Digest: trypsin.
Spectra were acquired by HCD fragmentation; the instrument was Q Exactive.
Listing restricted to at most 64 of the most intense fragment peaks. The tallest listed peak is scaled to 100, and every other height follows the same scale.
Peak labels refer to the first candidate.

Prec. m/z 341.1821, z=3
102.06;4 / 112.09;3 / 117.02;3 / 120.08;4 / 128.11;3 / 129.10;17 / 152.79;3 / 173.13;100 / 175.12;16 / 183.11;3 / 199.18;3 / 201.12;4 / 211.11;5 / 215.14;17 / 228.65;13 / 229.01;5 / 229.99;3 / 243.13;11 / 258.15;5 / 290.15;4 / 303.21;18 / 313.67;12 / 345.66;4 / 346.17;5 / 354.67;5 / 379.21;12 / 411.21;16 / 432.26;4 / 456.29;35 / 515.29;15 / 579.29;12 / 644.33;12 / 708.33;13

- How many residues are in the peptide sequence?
  Residue count: 8.

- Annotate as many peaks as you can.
  175.12 [y1], 303.21 [y2], 432.26 [y3], 579.29 [y4], 290.15 [y4++], 708.33 [y5], 354.67 [y5++], 411.21 [y6++], 201.12 [b2], 515.29 [y4-CH4SO], 258.15 [y4-CH4SO++], 644.33 [y5-CH4SO], 345.66 [y5-H2O++], 379.21 [y6-CH4SO++], 183.11 [b2-H2O], 173.13 [a2], 215.14 [LE-CO internal], 243.13 [LE internal], 102.06 [imm E], 112.09 [imm R-NH3]

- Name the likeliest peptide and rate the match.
  * SLLEM[Oxidation]EKR - almost certain, 99%